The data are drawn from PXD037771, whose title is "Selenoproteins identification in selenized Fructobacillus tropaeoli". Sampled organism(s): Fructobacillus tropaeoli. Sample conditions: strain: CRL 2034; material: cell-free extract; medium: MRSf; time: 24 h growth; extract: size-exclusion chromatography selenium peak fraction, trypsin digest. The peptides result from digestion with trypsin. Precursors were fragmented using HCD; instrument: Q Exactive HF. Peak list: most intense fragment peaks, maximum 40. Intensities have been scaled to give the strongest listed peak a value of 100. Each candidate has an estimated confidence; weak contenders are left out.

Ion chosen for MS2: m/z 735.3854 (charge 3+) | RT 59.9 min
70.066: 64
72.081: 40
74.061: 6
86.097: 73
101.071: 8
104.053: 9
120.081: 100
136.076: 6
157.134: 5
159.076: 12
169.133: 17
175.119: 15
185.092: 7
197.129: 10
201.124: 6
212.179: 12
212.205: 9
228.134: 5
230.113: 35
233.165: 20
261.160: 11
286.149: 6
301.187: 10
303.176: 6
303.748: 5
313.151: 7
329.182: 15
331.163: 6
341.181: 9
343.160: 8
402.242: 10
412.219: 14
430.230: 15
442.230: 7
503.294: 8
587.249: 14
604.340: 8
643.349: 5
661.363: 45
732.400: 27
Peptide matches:
1) TGAVTPTAAMDPVFLAGTTVQR (0.99)
Molecular formula: C96H158N26O31S
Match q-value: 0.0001
Protein match: DNA ligase (ligA, A0ABM9MZ02)
Measured neutral mass: 2203.134 Da
Assignments:
70.066: 64 = imm. P
72.081: 40 = imm. V
74.061: 6 = a1
86.097: 73 = imm. L/I
101.071: 8 = imm. Q
104.053: 9 = imm. M
120.081: 100 = imm. F
136.076: 6 = n/a
157.134: 5 = n/a
159.076: 12 = b2
169.133: 17 = int(PV-CO)
175.119: 15 = y1
185.092: 7 = n/a
197.129: 10 = int(PV)
201.124: 6 = int(VT)
212.179: 12 = n/a
212.205: 9 = n/a
228.134: 5 = int(VQ)
230.113: 35 = b3
233.165: 20 = int(FL-CO)
261.160: 11 = int(FL)
286.149: 6 = y2-NH3
301.187: 10 = a4
303.176: 6 = y2
303.748: 5 = n/a
313.151: 7 = n/a
329.182: 15 = b4
331.163: 6 = int(AGTT)
341.181: 9 = int(PTAA)
343.160: 8 = n/a
402.242: 10 = y3
412.219: 14 = b5-H2O
430.230: 15 = b5
442.230: 7 = n/a
503.294: 8 = y4
587.249: 14 = int(PTAAMD)
604.340: 8 = y5
643.349: 5 = y6-H2O
661.363: 45 = y6
732.400: 27 = y7